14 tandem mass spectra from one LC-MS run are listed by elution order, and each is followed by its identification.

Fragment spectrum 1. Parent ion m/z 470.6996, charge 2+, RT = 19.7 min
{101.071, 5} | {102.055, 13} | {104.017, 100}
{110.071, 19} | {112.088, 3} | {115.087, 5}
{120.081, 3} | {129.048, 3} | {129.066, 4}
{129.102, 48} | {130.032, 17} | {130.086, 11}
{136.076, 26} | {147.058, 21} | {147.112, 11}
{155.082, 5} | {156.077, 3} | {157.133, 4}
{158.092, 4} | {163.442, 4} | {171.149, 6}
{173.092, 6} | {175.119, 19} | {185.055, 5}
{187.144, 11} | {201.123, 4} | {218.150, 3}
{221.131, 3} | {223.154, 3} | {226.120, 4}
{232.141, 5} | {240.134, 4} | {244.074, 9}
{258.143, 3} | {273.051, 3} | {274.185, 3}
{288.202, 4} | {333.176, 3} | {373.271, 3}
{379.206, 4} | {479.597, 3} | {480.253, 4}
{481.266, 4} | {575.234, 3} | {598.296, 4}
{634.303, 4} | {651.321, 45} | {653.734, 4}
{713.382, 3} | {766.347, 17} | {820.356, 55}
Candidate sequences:
* C[+71.0371]DGNTFGR - fairly high, 90%
Fragment matches: 651.321 is y6 | 147.058 is a1 | 175.119 is y1 | 766.347 is y7 | 232.141 is y2 | 158.092 is y1-NH3 | 480.253 is y4 | 379.206 is y3 | 634.303 is y6-NH3 | 120.081 is imm(F) | 112.088 is imm(R-NH3)

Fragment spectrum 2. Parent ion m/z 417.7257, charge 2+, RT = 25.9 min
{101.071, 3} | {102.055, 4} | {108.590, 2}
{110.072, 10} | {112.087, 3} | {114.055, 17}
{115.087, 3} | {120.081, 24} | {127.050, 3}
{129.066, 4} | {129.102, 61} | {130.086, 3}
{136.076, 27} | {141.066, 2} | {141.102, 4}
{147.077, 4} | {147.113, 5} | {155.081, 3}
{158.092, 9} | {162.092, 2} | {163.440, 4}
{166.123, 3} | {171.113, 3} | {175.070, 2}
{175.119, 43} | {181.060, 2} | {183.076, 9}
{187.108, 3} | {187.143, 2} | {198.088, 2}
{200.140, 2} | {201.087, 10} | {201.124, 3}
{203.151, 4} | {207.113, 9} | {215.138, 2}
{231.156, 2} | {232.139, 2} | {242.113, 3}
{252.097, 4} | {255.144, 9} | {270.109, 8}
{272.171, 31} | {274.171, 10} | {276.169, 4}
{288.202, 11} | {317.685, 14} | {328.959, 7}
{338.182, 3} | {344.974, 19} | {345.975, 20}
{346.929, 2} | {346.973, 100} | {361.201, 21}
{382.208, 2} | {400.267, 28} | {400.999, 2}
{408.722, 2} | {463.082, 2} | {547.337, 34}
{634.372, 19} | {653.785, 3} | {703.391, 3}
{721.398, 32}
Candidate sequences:
* [+42.0106]-ASSFKPR - high, 99%
Mods: acetylation on the N-terminus; Monoisotopic mass: 833.4396 Da; Protein's organism: Sus scrofa; Order not shown by the fragments: none
Fragment matches: 175.119 is y1 | 547.337 is y4 | 721.398 is y6 | 272.171 is y2 | 400.267 is y3 | 120.081 is imm(F) | 361.201 is y6^2 | 634.372 is y5 | 114.055 is b1 | 317.685 is y5^2 | 201.087 is b2 | 274.171 is y4^2 | 183.076 is b2-H2O | 255.144 is y2-NH3 | 158.092 is y1-NH3 | 270.109 is b3-H2O | 147.077 is internal SS-CO | 276.169 is internal FK | 703.391 is y6-H2O | 112.087 is imm(R-NH3) | 175.070 is internal SS | 408.722 is p-H2O^2

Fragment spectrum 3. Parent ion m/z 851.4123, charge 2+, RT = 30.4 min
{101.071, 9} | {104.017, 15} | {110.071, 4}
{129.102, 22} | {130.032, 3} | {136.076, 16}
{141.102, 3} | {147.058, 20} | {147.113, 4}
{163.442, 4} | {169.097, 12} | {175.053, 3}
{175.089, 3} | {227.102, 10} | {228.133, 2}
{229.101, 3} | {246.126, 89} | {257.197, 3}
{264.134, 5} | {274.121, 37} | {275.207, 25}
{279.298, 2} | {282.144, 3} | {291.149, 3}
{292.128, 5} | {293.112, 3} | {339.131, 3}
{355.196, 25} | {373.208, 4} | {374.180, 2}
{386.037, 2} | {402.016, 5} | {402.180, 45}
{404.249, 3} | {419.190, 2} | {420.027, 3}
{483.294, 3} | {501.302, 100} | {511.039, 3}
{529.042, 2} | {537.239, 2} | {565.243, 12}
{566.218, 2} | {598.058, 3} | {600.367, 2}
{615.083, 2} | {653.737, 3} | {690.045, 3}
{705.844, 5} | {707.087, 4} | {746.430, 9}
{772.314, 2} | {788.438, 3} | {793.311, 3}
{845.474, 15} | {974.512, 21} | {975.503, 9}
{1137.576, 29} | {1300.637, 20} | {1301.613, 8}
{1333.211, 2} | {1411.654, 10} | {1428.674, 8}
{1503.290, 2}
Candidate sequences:
* C[+71.0371]VQYYEGSTVPEKK - fairly high, 90%
Fragment matches: 501.302 is y4 | 246.126 is a2 | 402.180 is b3 | 274.121 is b2 | 1137.576 is y10 | 355.196 is internal PEK | 275.207 is y2 | 129.102 is y1-H2O | 974.512 is y9 | 147.058 is a1 | 1300.637 is y11 | 136.076 is imm(Y) | 845.474 is y8 | 565.243 is b4 | 227.102 is internal PE | 101.071 is imm(Q) | 705.844 is y12-H2O^2 | 264.134 is internal QY-CO | 292.128 is internal QY | 147.113 is y1 | 293.112 is internal YE | 483.294 is y4-H2O | 404.249 is y3 | 257.197 is y2-H2O | 228.133 is internal VQ | 600.367 is y5 | 374.180 is a3

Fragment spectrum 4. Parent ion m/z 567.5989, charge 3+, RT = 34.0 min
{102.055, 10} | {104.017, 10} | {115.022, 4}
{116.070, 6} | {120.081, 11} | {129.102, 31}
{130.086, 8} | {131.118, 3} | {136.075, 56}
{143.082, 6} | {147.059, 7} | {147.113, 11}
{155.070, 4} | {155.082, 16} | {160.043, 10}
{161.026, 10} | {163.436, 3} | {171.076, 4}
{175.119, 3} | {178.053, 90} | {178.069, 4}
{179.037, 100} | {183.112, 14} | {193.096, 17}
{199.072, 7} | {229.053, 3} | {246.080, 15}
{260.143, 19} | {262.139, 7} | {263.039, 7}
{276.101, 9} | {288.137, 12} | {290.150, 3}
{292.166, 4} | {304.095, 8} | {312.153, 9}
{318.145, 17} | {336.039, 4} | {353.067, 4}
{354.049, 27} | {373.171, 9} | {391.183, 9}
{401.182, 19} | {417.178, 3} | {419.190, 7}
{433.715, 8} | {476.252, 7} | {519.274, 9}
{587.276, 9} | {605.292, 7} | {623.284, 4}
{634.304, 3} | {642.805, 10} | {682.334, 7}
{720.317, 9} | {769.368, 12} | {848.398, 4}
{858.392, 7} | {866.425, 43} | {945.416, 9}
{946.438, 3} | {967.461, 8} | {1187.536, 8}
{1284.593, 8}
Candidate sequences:
* IC[+71.0371]EPGYTPSYKEDK - fairly high, 90%
Protein's organism: Sus scrofa
Fragment matches: 136.075 is imm(Y) | 866.425 is y7 | 129.102 is y1-H2O | 260.143 is y4^2 | 318.145 is internal PGY | 288.137 is b2 | 769.368 is y6 | 147.113 is y1 | 642.805 is y11^2 | 102.055 is imm(E) | 720.317 is b12^2 | 373.171 is y3-H2O | 519.274 is y4 | 391.183 is y3 | 967.461 is y8 | 433.715 is y7^2 | 1284.593 is y11 | 1187.536 is y10 | 130.086 is y1-NH3 | 262.139 is y2 | 419.190 is internal PGYT | 682.334 is y5 | 605.292 is internal PSYKE | 848.398 is y7-H2O | 417.178 is b3 | 634.304 is y11-NH3^2

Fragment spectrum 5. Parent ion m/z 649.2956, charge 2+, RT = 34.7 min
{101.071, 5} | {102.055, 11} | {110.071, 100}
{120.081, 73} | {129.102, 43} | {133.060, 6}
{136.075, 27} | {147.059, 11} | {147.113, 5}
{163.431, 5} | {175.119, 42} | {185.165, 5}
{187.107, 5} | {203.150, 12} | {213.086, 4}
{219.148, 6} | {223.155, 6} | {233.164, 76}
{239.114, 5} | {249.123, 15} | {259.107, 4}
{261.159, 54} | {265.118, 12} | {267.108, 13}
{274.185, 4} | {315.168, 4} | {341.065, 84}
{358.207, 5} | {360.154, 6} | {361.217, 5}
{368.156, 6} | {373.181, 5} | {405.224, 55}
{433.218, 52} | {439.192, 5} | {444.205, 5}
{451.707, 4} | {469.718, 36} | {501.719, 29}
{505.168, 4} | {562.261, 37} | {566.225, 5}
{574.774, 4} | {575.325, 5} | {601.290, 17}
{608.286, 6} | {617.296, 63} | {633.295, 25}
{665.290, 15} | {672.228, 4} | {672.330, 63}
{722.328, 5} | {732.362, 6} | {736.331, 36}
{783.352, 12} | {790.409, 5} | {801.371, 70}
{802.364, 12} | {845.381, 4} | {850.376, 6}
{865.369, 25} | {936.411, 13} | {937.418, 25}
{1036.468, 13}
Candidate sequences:
* [-17.0265]-QALHEAVEM[+15.9949]DR - high, 99%
Mods: cyclisation to pyroglutamate on the N-terminus and oxidation on M9; Monoisotopic mass: 1296.5769 Da; Order not shown by the fragments: Q1-L3, E8-D10
Fragment matches: 110.071 is imm(H) | 801.371 is y7-CH4SO | 617.296 is p-CH4SO^2 | 672.330 is y6-CH4SO | 405.224 is a4 | 433.218 is b4 | 175.119 is y1 | 562.261 is b5 | 736.331 is y6 | 469.718 is y8-CH4SO^2 | 501.719 is y8^2 | 865.369 is y7 | 633.295 is b6 | 601.290 is y5-CH4SO | 665.290 is y5 | 102.055 is imm(E) | 732.362 is b7 | 360.154 is y6-NH3^2 | 101.071 is imm(Q) | 373.181 is y3-CH4SO | 566.225 is y4

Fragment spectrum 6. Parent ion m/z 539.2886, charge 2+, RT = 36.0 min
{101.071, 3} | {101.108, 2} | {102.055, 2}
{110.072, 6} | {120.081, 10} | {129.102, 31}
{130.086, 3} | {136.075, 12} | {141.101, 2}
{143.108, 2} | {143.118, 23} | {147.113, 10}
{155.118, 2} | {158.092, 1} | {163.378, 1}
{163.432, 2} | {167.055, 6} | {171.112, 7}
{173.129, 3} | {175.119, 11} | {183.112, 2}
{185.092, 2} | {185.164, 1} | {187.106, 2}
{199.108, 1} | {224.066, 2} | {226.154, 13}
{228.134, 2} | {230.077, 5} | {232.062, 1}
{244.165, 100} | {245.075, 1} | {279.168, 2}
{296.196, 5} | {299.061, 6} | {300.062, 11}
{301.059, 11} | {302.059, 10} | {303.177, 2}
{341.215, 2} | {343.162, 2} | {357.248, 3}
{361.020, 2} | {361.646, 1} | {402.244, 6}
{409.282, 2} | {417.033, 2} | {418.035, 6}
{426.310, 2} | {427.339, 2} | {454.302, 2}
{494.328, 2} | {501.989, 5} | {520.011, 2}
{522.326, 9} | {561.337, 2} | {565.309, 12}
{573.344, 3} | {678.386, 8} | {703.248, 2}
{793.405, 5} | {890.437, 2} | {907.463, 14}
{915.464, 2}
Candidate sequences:
* AVNDLYVQR - high, 99%
Mods: none; Monoisotopic mass: 1076.5615 Da; Order not shown by the fragments: A1-V2, N3-D4
Fragment matches: 143.118 is a2 | 907.463 is y7 | 136.075 is imm(Y) | 565.309 is y4 | 175.119 is y1 | 678.386 is y5 | 171.112 is b2 | 402.244 is y3 | 101.071 is imm(Q) | 343.162 is internal NDL | 890.437 is y7-NH3 | 303.177 is y2 | 158.092 is y1-NH3

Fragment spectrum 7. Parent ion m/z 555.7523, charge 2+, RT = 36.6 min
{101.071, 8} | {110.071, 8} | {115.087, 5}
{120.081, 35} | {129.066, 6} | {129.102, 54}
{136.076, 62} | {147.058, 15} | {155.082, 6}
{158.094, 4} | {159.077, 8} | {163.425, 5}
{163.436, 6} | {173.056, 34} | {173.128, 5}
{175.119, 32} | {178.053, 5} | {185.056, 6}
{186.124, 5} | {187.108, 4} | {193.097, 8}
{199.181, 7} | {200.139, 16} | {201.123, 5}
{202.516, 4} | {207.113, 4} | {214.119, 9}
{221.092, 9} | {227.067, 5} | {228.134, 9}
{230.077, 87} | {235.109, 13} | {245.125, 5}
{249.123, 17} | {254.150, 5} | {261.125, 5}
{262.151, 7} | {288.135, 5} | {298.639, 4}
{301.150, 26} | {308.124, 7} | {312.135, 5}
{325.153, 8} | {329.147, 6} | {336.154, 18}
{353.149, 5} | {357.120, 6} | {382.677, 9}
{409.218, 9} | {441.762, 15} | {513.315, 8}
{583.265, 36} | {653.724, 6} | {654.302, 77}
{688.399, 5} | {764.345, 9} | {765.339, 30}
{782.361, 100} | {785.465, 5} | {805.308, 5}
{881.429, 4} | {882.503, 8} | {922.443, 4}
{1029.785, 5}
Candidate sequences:
* DGGVQAC[+71.0371]FSR - fairly high, 90%
Fragment matches: 782.361 is y6 | 230.077 is b3 | 654.302 is y5 | 583.265 is y4 | 120.081 is imm(F) | 173.056 is b2 | 175.119 is y1 | 765.339 is y6-NH3 | 301.150 is a4 | 200.139 is internal VQ-CO | 235.109 is internal FS | 764.345 is y6-H2O | 409.218 is y3 | 228.134 is internal VQ | 214.119 is internal GGV | 382.677 is y6-H2O^2 | 101.071 is imm(Q) | 262.151 is y2 | 329.147 is b4 | 245.125 is y2-NH3 | 158.094 is y1-NH3 | 881.429 is y7 | 207.113 is internal FS-CO

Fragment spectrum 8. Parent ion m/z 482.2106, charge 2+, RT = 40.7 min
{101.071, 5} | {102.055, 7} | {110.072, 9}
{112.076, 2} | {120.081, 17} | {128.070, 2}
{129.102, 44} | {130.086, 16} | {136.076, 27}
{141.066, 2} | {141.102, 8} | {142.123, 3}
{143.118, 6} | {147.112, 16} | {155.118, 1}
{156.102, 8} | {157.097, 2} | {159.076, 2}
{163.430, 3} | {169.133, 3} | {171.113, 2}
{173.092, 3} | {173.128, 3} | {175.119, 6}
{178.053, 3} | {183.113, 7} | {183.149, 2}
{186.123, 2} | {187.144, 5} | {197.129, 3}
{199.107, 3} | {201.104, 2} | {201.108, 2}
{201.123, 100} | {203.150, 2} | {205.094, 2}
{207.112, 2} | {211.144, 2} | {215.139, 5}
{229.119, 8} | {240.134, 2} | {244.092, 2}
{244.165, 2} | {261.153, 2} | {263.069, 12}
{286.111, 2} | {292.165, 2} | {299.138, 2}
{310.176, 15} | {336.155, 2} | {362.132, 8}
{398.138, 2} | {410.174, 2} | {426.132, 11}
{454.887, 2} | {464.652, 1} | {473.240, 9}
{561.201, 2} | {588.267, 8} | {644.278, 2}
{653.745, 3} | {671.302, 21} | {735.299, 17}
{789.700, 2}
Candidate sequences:
* DIM[+15.9949]DYYK - high, 99%
Mods: oxidation on M3; Monoisotopic mass: 962.4055 Da; Order not shown by the fragments: D1-I2
Fragment matches: 201.123 is a2 | 129.102 is y1-H2O | 136.076 is imm(Y) | 671.302 is y5-CH4SO | 735.299 is y5 | 130.086 is y1-NH3 | 147.112 is y1 | 310.176 is y2 | 263.069 is internal M[+15.9949]D | 426.132 is internal M[+15.9949]DY | 473.240 is y3 | 588.267 is y4 | 229.119 is b2 | 292.165 is y2-H2O

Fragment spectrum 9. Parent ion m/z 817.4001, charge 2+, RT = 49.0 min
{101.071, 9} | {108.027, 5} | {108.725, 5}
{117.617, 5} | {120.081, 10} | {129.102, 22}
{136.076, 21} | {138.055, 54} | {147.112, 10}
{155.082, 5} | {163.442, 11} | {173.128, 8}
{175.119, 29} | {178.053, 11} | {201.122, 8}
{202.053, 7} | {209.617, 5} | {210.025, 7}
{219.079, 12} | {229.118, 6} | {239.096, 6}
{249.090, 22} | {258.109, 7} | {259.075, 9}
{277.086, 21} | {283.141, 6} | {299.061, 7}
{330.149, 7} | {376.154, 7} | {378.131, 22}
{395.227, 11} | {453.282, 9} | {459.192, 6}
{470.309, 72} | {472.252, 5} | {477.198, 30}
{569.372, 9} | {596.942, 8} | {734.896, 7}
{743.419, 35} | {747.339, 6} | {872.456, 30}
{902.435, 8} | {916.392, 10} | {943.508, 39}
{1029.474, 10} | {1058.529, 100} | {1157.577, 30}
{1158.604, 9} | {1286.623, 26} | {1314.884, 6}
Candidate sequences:
* VTM[+15.9949]EVDAEC[+71.0371]VPVVR - fairly high, 90%
Fragment matches: 1058.529 is y9 | 470.309 is y4 | 943.508 is y8 | 743.419 is y6 | 872.456 is y7 | 477.198 is b4 | 1157.577 is y10 | 175.119 is y1 | 1286.623 is y11 | 249.090 is internal TM[+15.9949] | 378.131 is internal TM[+15.9949]E | 277.086 is internal M[+15.9949]E | 453.282 is y4-NH3 | 259.075 is internal M[+15.9949]E-H2O | 569.372 is y5 | 173.128 is a2 | 201.122 is b2 | 376.154 is internal M[+15.9949]EV | 330.149 is b3-H2O | 229.118 is internal EV | 459.192 is b4-H2O | 472.252 is y8^2

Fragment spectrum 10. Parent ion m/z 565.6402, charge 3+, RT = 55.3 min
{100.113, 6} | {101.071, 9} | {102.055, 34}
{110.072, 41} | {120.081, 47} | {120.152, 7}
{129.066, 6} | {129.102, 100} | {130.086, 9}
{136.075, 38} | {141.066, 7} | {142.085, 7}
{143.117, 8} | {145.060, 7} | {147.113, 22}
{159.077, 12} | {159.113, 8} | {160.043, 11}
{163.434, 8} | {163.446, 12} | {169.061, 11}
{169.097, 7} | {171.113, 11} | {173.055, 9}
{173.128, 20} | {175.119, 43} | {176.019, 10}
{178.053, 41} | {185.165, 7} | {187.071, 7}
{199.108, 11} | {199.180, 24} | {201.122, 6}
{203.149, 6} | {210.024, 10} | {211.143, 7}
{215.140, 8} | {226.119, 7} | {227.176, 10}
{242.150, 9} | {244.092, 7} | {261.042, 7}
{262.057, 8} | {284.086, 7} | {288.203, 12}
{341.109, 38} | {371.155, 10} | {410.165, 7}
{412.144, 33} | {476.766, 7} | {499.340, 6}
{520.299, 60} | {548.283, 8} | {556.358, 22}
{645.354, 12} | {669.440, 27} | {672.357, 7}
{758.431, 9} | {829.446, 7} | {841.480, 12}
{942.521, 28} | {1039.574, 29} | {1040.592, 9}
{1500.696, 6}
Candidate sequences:
* EGDGALLPTGDLGPVKR - high, 99%
Mods: none; Monoisotopic mass: 1693.8999 Da; Order not shown by the fragments: E1-G2, D3-L7, G10-D11, P14-K16
Fragment matches: 520.299 is y10^2 | 175.119 is y1 | 341.109 is b4-H2O | 102.055 is a1 | 412.144 is b5-H2O | 1039.574 is y10 | 942.521 is y9 | 669.440 is y6 | 556.358 is y5 | 159.077 is a2 | 841.480 is y8 | 169.061 is b2-H2O | 371.155 is internal PTGD | 242.150 is internal GAL | 284.086 is b3-H2O | 187.071 is b2 | 244.092 is internal DGA | 499.340 is y4

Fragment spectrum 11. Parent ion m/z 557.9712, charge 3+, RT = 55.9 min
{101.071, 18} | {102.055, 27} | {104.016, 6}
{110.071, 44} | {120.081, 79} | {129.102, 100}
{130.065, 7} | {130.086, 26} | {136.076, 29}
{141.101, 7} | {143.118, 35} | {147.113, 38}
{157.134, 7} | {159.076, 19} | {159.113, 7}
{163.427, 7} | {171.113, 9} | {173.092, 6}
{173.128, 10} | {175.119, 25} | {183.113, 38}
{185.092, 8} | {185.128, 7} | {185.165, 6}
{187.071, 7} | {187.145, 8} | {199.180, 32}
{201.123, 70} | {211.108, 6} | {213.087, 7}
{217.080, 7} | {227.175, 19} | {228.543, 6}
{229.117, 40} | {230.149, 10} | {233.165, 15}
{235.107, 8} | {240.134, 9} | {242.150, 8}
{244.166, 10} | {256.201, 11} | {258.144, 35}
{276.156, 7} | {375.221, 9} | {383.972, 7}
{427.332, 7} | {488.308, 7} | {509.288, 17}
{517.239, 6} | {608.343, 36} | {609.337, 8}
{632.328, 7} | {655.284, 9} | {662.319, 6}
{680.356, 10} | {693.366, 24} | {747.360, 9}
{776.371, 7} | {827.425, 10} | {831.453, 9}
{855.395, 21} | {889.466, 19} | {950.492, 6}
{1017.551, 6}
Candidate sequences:
* EVIDPTKC[+71.0371]NLLVEK - fairly high, 90%
Fragment matches: 129.102 is y1-H2O | 201.123 is a2 | 229.117 is b2 | 147.113 is y1 | 608.343 is y10^2 | 258.144 is y2-H2O | 102.055 is a1 | 130.086 is y1-NH3 | 889.466 is y7 | 509.288 is y8^2 | 375.221 is y3 | 276.156 is y2 | 488.308 is y4 | 211.108 is b2-H2O

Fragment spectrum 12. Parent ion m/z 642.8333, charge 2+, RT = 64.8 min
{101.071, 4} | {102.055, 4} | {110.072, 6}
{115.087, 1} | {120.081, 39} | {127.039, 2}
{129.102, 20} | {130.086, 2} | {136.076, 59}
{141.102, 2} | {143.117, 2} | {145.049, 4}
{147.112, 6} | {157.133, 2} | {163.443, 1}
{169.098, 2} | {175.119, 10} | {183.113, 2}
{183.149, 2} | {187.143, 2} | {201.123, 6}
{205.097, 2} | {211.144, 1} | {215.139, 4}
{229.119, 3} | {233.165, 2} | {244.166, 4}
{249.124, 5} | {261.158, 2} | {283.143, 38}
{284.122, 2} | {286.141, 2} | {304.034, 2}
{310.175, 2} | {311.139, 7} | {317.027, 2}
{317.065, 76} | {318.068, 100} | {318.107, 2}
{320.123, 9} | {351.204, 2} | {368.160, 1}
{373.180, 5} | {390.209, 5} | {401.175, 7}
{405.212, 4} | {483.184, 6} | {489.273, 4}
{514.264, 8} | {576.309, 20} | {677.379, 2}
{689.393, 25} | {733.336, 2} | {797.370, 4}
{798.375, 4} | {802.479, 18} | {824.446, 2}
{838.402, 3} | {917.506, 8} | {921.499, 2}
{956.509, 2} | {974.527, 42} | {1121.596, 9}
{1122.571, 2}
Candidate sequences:
* YFGDIISVSQR - high, 99%
Mods: none; Monoisotopic mass: 1283.6510 Da; Protein's organism: Sus scrofa; Order not shown by the fragments: S9-Q10
Fragment matches: 136.076 is imm(Y) | 974.527 is y9 | 120.081 is imm(F) | 283.143 is a2 | 689.393 is y6 | 576.309 is y5 | 802.479 is y7 | 175.119 is y1 | 1121.596 is y10 | 320.123 is internal FGD | 917.506 is y8 | 311.139 is b2 | 201.123 is internal IS | 483.184 is b4 | 390.209 is y3 | 373.180 is y3-NH3 | 489.273 is y4 | 101.071 is imm(Q) | 229.119 is internal DI | 956.509 is y9-H2O | 205.097 is internal FG | 286.141 is internal GDI | 183.113 is internal IS-H2O | 368.160 is b3

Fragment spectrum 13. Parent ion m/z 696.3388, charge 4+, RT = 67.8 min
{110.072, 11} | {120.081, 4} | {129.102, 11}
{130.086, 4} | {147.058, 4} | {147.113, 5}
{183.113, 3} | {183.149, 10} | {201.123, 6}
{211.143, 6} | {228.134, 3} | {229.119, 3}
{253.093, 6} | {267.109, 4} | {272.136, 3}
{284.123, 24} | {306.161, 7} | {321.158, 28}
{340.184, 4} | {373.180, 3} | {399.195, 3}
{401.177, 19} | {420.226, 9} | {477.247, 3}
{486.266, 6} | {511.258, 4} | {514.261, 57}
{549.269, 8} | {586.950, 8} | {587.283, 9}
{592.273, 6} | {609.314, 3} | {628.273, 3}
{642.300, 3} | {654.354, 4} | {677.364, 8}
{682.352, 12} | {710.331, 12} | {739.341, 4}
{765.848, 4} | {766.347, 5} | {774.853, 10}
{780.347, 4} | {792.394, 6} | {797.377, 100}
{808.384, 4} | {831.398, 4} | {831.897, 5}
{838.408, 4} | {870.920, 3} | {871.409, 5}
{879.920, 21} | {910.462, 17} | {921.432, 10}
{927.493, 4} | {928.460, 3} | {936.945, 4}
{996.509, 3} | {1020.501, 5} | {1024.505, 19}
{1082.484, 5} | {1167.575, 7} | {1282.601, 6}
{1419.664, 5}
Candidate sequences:
* RDELPADLNPLEHDFVEDKEVC[+71.0371]K - fairly high, 90%
Fragment matches: 797.377 is b7 | 514.261 is b4 | 321.158 is y2 | 284.123 is internal PAD | 879.920 is y14^2 | 1024.505 is b9 | 401.177 is b3 | 910.462 is b8 | 682.352 is b6 | 710.331 is y11^2 | 129.102 is y1-H2O | 110.072 is imm(H) | 921.432 is y7 | 774.853 is y12^2 | 183.149 is internal LP-CO | 587.283 is y14^3 M+1 | 420.226 is y3 | 549.269 is y4 | 677.364 is y5 | 586.950 is y14^3 | 1167.575 is y9 | 306.161 is b5^2 | 486.266 is a4 | 592.273 is internal PLEHD | 201.123 is internal DL-CO | 253.093 is internal HD | 792.394 is y6 | 211.143 is internal LP | 1282.601 is y10 | 1419.664 is y11 | 147.113 is y1 | 831.897 is y13^2 M+1 | 871.409 is y14-NH3^2 | 766.347 is y12-NH3^2 | 1020.501 is y8 | 120.081 is imm(F) | 765.848 is y12-H2O^2 | 130.086 is y1-NH3 | 267.109 is internal EH | 739.341 is internal PLEHDF | 780.347 is b7-NH3 | 654.354 is a6 | 340.184 is internal ELP | 936.945 is y15^2 | 831.398 is y13^2 | 808.384 is b14^2 | 870.920 is y14-H2O^2 | 228.134 is internal LN | 272.136 is b2 | 229.119 is internal DL | 996.509 is a9 | 609.314 is b11-NH3^2 | 399.195 is b7^2 | 477.247 is internal PLEH | 373.180 is a3

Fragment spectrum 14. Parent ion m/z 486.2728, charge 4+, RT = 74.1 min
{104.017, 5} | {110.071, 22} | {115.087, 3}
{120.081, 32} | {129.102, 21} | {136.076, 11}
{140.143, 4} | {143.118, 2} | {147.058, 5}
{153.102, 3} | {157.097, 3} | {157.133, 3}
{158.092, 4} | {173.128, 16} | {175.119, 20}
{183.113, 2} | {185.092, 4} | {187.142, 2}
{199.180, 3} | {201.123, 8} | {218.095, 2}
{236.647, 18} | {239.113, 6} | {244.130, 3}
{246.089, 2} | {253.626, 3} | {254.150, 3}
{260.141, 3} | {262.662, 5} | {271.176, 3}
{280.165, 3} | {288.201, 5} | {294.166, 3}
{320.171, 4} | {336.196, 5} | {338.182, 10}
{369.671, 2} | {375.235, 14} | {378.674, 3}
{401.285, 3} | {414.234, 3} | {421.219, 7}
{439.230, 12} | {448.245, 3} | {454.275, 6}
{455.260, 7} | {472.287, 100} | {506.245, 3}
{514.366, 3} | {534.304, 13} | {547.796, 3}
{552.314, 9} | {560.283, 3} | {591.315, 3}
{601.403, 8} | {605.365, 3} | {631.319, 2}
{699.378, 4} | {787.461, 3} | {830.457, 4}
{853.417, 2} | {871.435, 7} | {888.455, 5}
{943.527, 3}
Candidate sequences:
* SIHTLFGDKLC[+71.0371]AIPSLR - fairly high, 90%
Fragment matches: 472.287 is y4 | 120.081 is imm(F) | 110.071 is imm(H) | 175.119 is y1 | 236.647 is y4^2 | 173.128 is a2 | 375.235 is y3 | 534.304 is b5-H2O | 439.230 is b4 | 338.182 is b3 | 552.314 is b5 | 201.123 is b2 | 421.219 is b4-H2O | 871.435 is b8 | 455.260 is y4-NH3 | 239.113 is internal HT | 454.275 is y4-H2O | 288.201 is y2 | 320.171 is b3-H2O | 830.457 is y7 | 185.092 is internal PS | 699.378 is b6 | 158.092 is y1-NH3 | 271.176 is y2-NH3 | 244.130 is internal DK | 414.234 is internal GDKL | 157.097 is internal PS-CO | 218.095 is internal C[+71.0371]A-CO | 853.417 is b8-H2O | 246.089 is internal C[+71.0371]A | 183.113 is b2-H2O

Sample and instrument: The sample originates from Sus scrofa domesticus. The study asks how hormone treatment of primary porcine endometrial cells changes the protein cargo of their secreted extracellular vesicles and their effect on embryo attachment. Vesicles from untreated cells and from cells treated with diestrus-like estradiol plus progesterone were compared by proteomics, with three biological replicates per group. Conditions of this sample: strain: primary endometrial cells; material: extracellular vesicles from cell culture medium; medium: DMEM without fetal bovine serum. Digestion of the proteins employed trypsin. Acquired on Q Exactive.